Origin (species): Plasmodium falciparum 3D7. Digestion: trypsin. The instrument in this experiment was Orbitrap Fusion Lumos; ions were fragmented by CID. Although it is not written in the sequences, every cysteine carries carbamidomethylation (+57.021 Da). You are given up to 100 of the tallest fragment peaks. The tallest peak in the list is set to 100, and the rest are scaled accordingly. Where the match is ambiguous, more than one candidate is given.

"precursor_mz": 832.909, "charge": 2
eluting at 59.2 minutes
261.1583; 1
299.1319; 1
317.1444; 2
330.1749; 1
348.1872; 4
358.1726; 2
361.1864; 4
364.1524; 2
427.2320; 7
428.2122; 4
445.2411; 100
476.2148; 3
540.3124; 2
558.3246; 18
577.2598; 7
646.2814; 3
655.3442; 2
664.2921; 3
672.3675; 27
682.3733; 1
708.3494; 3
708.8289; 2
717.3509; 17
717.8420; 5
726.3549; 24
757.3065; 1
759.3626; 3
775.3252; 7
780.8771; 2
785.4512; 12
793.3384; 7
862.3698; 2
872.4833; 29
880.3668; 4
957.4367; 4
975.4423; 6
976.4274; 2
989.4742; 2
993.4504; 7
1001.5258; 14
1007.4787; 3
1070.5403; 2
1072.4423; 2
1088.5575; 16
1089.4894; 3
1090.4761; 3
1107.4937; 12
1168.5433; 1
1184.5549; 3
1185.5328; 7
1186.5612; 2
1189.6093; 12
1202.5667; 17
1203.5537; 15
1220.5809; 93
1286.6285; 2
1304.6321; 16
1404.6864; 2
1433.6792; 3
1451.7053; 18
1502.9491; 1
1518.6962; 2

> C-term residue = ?
K, that is, lysine.

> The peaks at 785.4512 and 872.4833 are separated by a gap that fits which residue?
The observed gap, 87.0321, agrees with the residue mass of serine (S), 87.0320.

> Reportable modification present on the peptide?
The answer is no.

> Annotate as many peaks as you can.
y2 (261.1583) | y3-18 (330.1749) | y3 (348.1872) | b3 (361.1864) | internal-FDT (364.1524) | y4-18 (427.2320) | y4-17 (428.2122) | y4 (445.2411) | b4 (476.2148) | y5-18 (540.3124) | y5 (558.3246) | b5 (577.2598) | b6-18 (646.2814) | y6-17 (655.3442) | b6 (664.2921) | y6 (672.3675) | y13-18^2 (717.3509) | y13-17^2 (717.8420) | y13^2 (726.3549) | b7-18 (775.3252) | y7 (785.4512) | b7 (793.3384) | y8 (872.4833) | b8 (880.3668) | b9-18 (975.4423) | b9-17 (976.4274) | b9 (993.4504) | y9 (1001.5258) | y10-18 (1070.5403) | y10 (1088.5575) | b10-18 (1089.4894) | b10-17 (1090.4761) | b10 (1107.4937) | y11 (1189.6093) | b11-18 (1202.5667) | b11-17 (1203.5537) | b11 (1220.5809) | y12-18 (1286.6285) | y12 (1304.6321) | y13-18 (1433.6792) | y13 (1451.7053) | b14 (1518.6962)

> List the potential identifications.
NVFDTSESLNLPSNK
Est. probability: 99%

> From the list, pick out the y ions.
y2, y3, y4, y5, y6, y7, y8, y9, y10, y11, y12 and y13.

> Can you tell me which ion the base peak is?
The identity of the m/z 445.2411 peak is y4: the last 4 residues (PSNK), charge 1+.